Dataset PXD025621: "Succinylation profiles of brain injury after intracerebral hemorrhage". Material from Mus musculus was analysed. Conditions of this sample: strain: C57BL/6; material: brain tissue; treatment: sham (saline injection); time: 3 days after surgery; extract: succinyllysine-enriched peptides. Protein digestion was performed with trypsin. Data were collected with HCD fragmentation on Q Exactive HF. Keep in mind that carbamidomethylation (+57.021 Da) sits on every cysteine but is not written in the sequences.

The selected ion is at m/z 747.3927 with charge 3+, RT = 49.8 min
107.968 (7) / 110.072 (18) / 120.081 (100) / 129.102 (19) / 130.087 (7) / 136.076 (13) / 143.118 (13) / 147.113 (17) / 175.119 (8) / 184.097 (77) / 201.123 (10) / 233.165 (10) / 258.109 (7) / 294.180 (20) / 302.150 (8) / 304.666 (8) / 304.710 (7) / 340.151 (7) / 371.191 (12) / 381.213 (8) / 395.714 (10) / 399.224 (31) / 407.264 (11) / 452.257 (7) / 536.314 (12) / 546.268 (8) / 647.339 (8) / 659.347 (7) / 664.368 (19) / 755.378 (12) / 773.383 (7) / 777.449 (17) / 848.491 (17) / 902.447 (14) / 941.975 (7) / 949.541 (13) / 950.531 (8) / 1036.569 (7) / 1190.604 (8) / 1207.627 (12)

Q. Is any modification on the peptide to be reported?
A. Yes, it is modified: succinylation on K3.

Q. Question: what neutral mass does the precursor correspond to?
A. 2239.156 Da, found by subtracting 1.00728 from the m/z and multiplying the difference by 3.

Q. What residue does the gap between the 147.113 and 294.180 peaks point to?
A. Measured gap 147.067 versus residue mass 147.068: a match to phenylalanine (F).

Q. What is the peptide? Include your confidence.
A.
1. GLK[+100.0160]MAATFIGNSTAIQELFK (prob. 99%)

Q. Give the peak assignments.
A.
120.081: imm F
129.102: y(1)-H2O
130.087: y(1)-NH3
143.118: a(2)
147.113: y(1)
258.109: internal-QE
294.180: y(2)
371.191: internal-IQE
381.213: b(3)-H2O
399.224: b(3)
407.264: y(3)
536.314: y(4)
647.339: y(5)-NH3
664.368: y(5)
755.378: b(7)-H2O
773.383: b(7)
777.449: y(6)
848.491: y(7)
902.447: b(8)-H2O
949.541: y(8)
1036.569: y(9)
1190.604: y(11)-NH3
1207.627: y(11)